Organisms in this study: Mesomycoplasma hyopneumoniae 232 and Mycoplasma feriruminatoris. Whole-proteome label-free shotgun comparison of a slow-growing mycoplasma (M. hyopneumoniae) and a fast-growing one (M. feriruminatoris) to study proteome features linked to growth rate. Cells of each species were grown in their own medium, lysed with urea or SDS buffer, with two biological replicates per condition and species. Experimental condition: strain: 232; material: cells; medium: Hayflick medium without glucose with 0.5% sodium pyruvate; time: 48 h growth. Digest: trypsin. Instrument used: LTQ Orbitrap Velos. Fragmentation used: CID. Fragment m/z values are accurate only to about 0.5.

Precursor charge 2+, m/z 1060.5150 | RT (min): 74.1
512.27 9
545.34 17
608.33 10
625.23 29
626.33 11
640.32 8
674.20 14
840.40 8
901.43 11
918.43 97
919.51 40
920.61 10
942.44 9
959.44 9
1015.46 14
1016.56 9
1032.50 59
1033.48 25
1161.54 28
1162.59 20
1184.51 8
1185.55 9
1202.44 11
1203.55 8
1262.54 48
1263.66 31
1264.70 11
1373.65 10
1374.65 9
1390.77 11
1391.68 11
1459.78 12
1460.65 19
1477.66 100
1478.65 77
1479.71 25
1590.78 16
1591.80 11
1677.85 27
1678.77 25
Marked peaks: y5 = 545.34, y6 = 674.20, y8 = 918.43, y9 = 1032.50, y10 = 1161.54, y11 = 1262.54, y12 = 1390.77, y13 = 1477.66, y14 = 1590.78, y15 = 1677.85, b9 = 959.44, b11 = 1202.44, y8-NH3 = 901.43, y9-NH3 = 1015.46, y12-NH3 = 1373.65, y13-NH3 = 1460.65, b5-H2O = 512.27, b6-H2O = 625.23, b8-H2O = 840.40, b9-NH3 = 942.44, b11-H2O = 1184.51, b11-NH3 = 1185.55, y8 13C = 919.51, y9-NH3 13C = 1016.56, y9 13C = 1033.48, y10 13C = 1162.59, b11 13C = 1203.55, y11 13C = 1263.66, y12-NH3 13C = 1374.65, y12 13C = 1391.68, y13 13C = 1478.65, y14 13C = 1591.80, y15 13C = 1678.77
Candidates, best first:
1. SQNLSISQTENPFENNLGK 99%
Modified residues: none
Molecular formula: C89H142N26O34
Calculated mass: 2119.0182 Da
Backbone bonds with an ion: 10 of 18
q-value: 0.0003
Precursor neutral mass: 2119.015 Da
Residues the ladder does not order: S1-L4, P12-F13, N15-K19